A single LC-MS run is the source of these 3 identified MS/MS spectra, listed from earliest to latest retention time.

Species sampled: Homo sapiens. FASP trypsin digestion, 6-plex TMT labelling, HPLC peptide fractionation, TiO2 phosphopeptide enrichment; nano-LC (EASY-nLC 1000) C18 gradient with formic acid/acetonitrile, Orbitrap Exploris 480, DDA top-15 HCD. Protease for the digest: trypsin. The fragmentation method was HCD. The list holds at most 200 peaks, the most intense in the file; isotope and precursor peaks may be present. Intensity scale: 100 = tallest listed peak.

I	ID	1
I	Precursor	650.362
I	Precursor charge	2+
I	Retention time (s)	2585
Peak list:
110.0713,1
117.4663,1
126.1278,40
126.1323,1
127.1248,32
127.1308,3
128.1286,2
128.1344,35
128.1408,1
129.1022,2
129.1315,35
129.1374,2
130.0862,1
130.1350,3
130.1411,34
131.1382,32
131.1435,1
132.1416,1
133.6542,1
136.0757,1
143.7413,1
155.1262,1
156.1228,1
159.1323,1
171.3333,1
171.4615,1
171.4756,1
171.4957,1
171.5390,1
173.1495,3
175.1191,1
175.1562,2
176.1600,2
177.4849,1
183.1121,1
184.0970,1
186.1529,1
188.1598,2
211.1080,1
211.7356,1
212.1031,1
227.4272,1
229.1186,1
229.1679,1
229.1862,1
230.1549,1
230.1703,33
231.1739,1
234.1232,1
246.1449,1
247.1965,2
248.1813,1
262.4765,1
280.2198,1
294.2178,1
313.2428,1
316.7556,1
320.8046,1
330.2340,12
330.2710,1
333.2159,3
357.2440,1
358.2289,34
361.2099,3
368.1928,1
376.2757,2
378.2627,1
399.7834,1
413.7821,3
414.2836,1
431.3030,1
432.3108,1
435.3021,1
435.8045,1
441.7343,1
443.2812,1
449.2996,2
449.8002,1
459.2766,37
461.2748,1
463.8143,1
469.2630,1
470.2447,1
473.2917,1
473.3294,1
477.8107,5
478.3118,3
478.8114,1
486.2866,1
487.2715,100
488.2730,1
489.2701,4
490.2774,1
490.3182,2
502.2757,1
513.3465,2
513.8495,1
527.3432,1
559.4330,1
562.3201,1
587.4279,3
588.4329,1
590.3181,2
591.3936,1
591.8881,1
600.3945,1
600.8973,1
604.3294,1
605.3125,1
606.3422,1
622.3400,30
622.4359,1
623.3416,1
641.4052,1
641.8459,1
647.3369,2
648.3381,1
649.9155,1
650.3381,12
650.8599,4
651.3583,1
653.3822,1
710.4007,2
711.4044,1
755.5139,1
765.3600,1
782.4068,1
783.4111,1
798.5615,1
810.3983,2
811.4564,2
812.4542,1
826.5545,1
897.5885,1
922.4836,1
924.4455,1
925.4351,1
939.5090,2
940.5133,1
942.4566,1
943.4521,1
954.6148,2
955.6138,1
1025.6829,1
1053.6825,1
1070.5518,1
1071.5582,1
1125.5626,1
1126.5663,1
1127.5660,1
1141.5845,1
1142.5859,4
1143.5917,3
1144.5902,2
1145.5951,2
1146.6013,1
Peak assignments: y1 (376.2757) | y2 (490.3182) | y3 (653.3822) | y4 (710.4007) | y5 (811.4564) | y6 (939.5090) | b1 (361.2099) | b2 (489.2701) | b3 (590.3181) | b4 (647.3369) | b5 (810.3983) | b6 (924.4455) | y2-NH3 (473.2917) | y6-NH3 (922.4836) | a1 (333.2159) | a2 (461.2748) | a3 (562.3201) | a5 (782.4068) | prec-NH3++ (641.8459) | immonium Y (136.0757) | whole tag (230.1703) | tag reporter (126.1278) | tag reporter (126.1323) | tag reporter (127.1248) | tag reporter (127.1308) | tag reporter (128.1286) | tag reporter (128.1344) | tag reporter (128.1408) | tag reporter (129.1315) | tag reporter (129.1374) | tag reporter (130.1350) | tag reporter (130.1411) | tag reporter (131.1382) | tag reporter (131.1435) | tag reporter iso1 (132.1416) | whole tag iso1 (231.1739) | b2 iso1 (490.2774) | b4 iso1 (648.3381) | y4 iso1 (711.4044) | a5 iso1 (783.4111) | y5 iso1 (812.4542) | y6 iso1 (940.5133)
Possible peptides:
- [TMT6plex]-MQTGYNK[TMT6plex] 0.90
Order not fixed by the main ion series: none

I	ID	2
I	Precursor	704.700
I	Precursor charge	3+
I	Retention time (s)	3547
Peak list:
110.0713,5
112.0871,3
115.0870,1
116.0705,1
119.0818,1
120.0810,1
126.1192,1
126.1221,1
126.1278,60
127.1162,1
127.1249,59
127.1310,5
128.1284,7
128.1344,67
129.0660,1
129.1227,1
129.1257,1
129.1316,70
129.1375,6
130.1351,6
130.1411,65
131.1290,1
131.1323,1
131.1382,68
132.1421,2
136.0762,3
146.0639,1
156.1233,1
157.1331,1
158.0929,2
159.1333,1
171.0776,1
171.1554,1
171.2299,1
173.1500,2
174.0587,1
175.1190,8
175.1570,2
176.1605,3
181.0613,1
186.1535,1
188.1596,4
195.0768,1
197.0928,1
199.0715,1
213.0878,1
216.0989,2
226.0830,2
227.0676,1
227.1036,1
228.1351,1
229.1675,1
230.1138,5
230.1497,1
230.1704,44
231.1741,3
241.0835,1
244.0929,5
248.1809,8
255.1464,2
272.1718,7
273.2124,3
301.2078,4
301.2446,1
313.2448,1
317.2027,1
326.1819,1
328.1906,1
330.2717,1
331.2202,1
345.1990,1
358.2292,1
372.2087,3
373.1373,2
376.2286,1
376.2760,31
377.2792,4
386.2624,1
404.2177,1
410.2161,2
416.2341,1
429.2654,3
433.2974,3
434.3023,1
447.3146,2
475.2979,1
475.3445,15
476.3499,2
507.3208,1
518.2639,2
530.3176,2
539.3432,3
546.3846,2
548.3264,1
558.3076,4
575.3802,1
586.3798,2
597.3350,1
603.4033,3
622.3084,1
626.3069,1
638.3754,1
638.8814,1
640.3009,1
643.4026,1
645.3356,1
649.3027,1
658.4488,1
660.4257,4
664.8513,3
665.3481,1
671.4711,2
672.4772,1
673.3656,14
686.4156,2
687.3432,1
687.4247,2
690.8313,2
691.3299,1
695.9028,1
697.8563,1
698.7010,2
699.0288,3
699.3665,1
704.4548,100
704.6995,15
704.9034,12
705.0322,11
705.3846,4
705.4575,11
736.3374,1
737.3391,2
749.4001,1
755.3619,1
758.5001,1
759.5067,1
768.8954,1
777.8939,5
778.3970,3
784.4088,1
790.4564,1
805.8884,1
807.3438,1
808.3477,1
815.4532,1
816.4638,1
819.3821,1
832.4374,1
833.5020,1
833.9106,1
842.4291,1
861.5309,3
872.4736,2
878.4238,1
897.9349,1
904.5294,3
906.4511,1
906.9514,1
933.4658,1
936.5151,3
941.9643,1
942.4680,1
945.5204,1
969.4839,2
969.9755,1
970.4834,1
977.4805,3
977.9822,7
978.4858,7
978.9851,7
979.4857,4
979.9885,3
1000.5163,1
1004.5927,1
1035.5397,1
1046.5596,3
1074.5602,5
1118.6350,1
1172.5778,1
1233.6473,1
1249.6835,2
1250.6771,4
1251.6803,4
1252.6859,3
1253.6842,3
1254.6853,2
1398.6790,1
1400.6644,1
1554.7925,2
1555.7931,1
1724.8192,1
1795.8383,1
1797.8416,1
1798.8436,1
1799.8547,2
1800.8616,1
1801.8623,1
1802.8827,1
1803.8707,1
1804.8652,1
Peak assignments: y1 (376.2760) | y2 (475.3445) | y3 (603.4033) | y5 (833.5020) | y10++ (664.8513) | y12 (1554.7925) | y12++ (777.8939) | y13++ (842.4291) | y14++ (906.4511) | b1 (301.2078) | b2 (429.2654) | b3 (558.3076) | b5 (784.4088) | y3-NH3 (586.3798) | y12-H2O++ (768.8954) | y13-NH3++ (833.9106) | y14-NH3++ (897.9349) | a1 (273.2124) | a3 (530.3176) | prec-H2O+++ (698.7010) | prec-NH3+++ (699.0288) | prec+++ (704.6995) | whole tag (230.1704) | tag reporter (126.1192) | tag reporter (126.1221) | tag reporter (126.1278) | tag reporter (127.1249) | tag reporter (127.1310) | tag reporter (128.1284) | tag reporter (128.1344) | tag reporter (129.1257) | tag reporter (129.1316) | tag reporter (129.1375) | tag reporter (130.1351) | tag reporter (130.1411) | tag reporter (131.1323) | tag reporter (131.1382) | tag reporter iso1 (132.1421) | whole tag iso1 (231.1741) | y1 iso1 (377.2792) | y2 iso1 (476.3499) | y10++ iso1 (665.3481) | prec-NH3+++ iso1 (699.3665) | prec+++ iso1 (705.0322) | y12++ iso1 (778.3970) | y14++ iso1 (906.9514) | y12 iso1 (1555.7931)
Possible peptides:
- [TMT6plex]-AQEPESGLSEETQVK[TMT6plex] plus a sodium ion in place of a proton (+21.982 Da), site not determined 0.90
From protein: DNA-dependent protein kinase catalytic subunit (PRKDC, P78527)

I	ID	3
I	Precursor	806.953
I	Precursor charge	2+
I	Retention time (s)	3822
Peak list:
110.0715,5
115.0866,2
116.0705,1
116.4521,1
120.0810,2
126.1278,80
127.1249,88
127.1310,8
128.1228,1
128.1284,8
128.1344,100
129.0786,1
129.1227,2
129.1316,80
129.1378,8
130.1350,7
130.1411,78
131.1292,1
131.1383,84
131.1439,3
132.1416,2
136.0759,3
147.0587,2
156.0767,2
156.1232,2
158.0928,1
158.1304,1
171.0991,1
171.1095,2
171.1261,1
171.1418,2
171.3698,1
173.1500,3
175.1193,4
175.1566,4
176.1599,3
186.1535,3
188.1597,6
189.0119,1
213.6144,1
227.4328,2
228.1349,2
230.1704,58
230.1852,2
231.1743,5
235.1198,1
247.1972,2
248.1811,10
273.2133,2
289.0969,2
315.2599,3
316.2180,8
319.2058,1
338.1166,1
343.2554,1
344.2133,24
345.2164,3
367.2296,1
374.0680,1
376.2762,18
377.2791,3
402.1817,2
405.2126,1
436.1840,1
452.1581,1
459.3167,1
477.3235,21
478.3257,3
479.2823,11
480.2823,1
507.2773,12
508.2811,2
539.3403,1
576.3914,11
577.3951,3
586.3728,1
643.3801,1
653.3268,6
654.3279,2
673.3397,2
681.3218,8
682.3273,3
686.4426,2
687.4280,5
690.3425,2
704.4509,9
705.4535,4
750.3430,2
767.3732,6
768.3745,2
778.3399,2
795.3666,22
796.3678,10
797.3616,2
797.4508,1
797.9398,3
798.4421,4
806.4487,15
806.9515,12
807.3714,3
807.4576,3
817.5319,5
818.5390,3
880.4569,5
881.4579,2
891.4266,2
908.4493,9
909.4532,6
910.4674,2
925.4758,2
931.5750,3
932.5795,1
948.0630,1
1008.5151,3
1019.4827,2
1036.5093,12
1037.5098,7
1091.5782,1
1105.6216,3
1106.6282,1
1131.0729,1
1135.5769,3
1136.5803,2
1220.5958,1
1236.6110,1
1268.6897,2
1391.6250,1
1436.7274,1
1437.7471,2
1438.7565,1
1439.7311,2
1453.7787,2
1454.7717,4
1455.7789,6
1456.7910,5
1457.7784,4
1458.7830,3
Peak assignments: y1 (376.2762) | y2 (477.3235) | y3 (576.3914) | y4 (704.4509) | y5 (817.5319) | y6 (931.5750) | y7 (1105.6216) | y8 (1268.6897) | b1 (344.2133) | b2 (507.2773) | b3 (681.3218) | b4 (795.3666) | b5 (908.4493) | b6 (1036.5093) | b7 (1135.5769) | y2-H2O (459.3167) | y4-H2O (686.4426) | y4-NH3 (687.4280) | b4-NH3 (778.3399) | b5-NH3 (891.4266) | b6-NH3 (1019.4827) | a1 (316.2180) | a2 (479.2823) | a3 (653.3268) | a4 (767.3732) | a5 (880.4569) | a6 (1008.5151) | prec-H2O++ (797.4508) | prec-NH3++ (797.9398) | prec++ (806.4487) | int NI (228.1349) | int C[+71.0371]N (289.0969) | int YC[+71.0371] (338.1166) | int C[+71.0371]NI (402.1817) | int YC[+71.0371]N (452.1581) | immonium Y (136.0759) | whole tag (230.1704) | tag reporter (126.1278) | tag reporter (127.1249) | tag reporter (127.1310) | tag reporter (128.1228) | tag reporter (128.1284) | tag reporter (128.1344) | tag reporter (129.1316) | tag reporter (129.1378) | tag reporter (130.1350) | tag reporter (130.1411) | tag reporter (131.1383) | tag reporter (131.1439) | tag reporter iso1 (132.1416) | whole tag iso1 (231.1743) | b1 iso1 (345.2164) | y1 iso1 (377.2791) | y2 iso1 (478.3257) | a2 iso1 (480.2823) | b2 iso1 (508.2811) | y3 iso1 (577.3951) | a3 iso1 (654.3279) | b3 iso1 (682.3273) | y4 iso1 (705.4535) | a4 iso1 (768.3745) | b4 iso1 (796.3678) | prec-NH3++ iso1 (798.4421) | prec++ iso1 (806.9515) | prec++ iso2 (807.4576) | y5 iso1 (818.5390) | a5 iso1 (881.4579) | b5 iso1 (909.4532) | y6 iso1 (932.5795) | b6 iso1 (1037.5098) | y7 iso1 (1106.6282) | b7 iso1 (1136.5803)
Possible peptides:
- [+229.1629]-NYC[+71.0371]NIQVTK[+229.1629] via the M+1 peak 0.90
From protein: Coatomer subunit delta (ARCN1, P48444)